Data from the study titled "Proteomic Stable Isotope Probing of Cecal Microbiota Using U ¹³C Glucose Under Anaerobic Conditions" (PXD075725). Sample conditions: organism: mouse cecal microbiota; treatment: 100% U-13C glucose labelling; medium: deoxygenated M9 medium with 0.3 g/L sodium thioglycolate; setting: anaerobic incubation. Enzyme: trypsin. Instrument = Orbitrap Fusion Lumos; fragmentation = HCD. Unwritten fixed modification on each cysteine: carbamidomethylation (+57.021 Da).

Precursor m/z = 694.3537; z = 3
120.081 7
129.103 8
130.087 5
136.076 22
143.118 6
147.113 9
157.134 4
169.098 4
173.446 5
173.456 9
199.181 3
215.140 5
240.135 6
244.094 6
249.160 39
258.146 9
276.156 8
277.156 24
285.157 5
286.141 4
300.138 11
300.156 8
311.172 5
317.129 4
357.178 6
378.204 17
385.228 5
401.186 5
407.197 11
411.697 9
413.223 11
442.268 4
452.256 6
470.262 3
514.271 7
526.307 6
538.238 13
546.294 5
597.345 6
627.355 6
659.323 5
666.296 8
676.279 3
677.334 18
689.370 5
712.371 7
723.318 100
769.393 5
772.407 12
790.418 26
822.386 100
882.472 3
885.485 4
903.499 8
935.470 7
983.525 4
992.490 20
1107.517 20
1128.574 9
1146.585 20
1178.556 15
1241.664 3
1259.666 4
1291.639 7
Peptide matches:
1) YLTPAMILADGIVGQMMEK [0.99]
Monoisotopic mass: 2080.0407 Da
Intensity explained: 86%
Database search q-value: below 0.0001
Measured neutral mass: 2080.039 Da
Annotated peaks: 147.113 y1+ | 276.156 y2+ | 407.197 y3+ | 538.238 y4+ | 666.296 y5+ | 723.318 y6+ | 822.386 y7+ | 411.697 y7++ | 935.470 y8+ | 992.490 y9+ | 1107.517 y10+ | 1178.556 y11+ | 1291.639 y12+ | 277.156 b2+ | 378.204 b3+ | 546.294 b5+ | 677.334 b6+ | 790.418 b7+ | 903.499 b8+ | 1146.585 b11+ | 1259.666 b12+ | 129.103 y1-H2O+ | 130.087 y1-NH3+ | 258.146 y2-H2O+ | 659.323 b6-H2O+ | 772.407 b7-H2O+ | 885.485 b8-H2O+ | 1128.574 b11-H2O+ | 1241.664 b12-H2O+ | 249.160 a2+ | 169.098 internal-PA | 215.140 internal-LT | 244.094 internal-ADG | 285.157 internal-VGQ | 286.141 internal-DGI | 300.138 internal-PAM | 300.156 internal-LAD | 317.129 internal-GQM | 357.178 internal-LADG | 401.186 internal-TPAM | 413.223 internal-PAMI | 526.307 internal-PAMIL | 597.345 internal-PAMILA | 136.076 imm. Y